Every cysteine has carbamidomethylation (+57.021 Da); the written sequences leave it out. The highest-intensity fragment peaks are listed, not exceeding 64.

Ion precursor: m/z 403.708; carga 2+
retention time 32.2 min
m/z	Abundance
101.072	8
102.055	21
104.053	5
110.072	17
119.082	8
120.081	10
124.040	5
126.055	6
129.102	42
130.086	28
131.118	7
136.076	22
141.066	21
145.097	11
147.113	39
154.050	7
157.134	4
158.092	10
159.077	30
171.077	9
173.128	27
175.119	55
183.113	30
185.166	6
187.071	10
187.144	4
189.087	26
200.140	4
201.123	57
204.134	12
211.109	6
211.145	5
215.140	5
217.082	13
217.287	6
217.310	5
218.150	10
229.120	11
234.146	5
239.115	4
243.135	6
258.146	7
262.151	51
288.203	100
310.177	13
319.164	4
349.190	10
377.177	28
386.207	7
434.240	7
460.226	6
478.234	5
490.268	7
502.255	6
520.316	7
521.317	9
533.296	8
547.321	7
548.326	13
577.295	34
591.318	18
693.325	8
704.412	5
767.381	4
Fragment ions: y1+ +K 147.113, y2+ +G 204.134, y3+ +D 319.164, y5+ +TL 533.296, y6+ +C 693.325, y1-H2O+ 129.102, y1-NH3+ 130.086, y5-H2O++ 258.146
Assignment: LCTLDGK
Match confidence: strong
Formula: C33H59N9O12S | Monoisotopic mass: 805.4004 Da | Share of listed intensity explained: 15% | Bond coverage: 5 of 6 | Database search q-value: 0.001 | Protein: Serine/threonine-protein kinase DCLK2 (DCLK2, Q8N568) | Location: 245-251

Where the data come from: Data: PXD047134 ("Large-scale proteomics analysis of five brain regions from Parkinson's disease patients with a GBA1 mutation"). Source organism: Homo sapiens. The protease used was trypsin. Tandem mass spectra were obtained on Q Exactive HF by means of HCD fragmentation.